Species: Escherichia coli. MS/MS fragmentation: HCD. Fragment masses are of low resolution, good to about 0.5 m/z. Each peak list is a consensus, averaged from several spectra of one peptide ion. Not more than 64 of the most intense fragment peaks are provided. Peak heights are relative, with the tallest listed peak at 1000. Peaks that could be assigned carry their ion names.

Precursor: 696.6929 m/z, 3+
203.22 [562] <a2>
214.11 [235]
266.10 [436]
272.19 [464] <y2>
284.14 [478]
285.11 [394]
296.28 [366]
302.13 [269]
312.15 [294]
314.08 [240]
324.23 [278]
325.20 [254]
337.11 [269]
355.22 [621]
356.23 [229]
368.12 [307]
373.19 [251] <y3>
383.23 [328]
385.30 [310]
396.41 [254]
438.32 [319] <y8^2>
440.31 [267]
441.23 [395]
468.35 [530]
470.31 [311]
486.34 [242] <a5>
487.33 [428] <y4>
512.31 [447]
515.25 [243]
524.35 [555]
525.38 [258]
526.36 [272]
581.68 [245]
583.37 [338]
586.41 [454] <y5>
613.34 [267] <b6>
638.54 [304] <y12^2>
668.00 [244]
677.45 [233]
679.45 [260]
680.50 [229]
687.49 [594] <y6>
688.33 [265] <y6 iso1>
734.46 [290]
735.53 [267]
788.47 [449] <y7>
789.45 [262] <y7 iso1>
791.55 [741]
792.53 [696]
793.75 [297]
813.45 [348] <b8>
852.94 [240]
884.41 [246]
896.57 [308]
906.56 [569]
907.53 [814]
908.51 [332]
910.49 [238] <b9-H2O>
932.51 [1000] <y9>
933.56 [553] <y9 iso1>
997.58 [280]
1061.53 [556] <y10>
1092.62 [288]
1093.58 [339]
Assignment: VMPSVVSIN(deam)VEGSTTVNTPR
Confidence: 99%
Modified residues: deamidation on N9
Bonds covered: 11 of 19
From protein: Periplasmic serine endoprotease DegP (degP, P0C0V0)
Order taken from the database: V1-V6, S7-I8, N9-V10, P19-R20